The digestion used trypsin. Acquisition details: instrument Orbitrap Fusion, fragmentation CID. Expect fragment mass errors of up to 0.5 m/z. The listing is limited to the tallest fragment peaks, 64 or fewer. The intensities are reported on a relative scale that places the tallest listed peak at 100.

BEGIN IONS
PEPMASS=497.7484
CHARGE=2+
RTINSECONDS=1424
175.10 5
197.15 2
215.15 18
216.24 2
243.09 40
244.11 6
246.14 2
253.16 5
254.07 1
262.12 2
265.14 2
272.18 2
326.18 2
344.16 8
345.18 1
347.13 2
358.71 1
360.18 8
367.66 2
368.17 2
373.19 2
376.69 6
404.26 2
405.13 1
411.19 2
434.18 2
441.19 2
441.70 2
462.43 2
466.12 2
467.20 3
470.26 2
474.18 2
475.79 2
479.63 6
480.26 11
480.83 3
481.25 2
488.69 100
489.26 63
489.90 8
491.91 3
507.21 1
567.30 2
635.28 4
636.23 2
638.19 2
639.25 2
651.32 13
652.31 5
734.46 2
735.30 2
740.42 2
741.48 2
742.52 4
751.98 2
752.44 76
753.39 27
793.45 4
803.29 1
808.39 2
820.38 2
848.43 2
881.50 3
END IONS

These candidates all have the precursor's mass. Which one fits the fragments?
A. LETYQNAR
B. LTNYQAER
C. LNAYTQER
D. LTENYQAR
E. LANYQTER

A, i.e. LETYQNAR. How many b and y ions does each candidate match? 15 for A, 6 for B, 5 for C, 9 for D and 6 for E.

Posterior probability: 0.99
Interpreted peaks: 175.10 [y1]; 215.15 [a2]; 243.09 [b2]; 246.14 [y2]; 344.16 [b3]; 360.18 [y3]; 376.69 [y6++]; 488.69 [p-H2O++]; 635.28 [b5]; 636.23 [b5 isotope]; 651.32 [y5]; 652.31 [y5 isotope]; 734.46 [y6-H2O]; 752.44 [y6]; 753.39 [y6 isotope]; 881.50 [y7]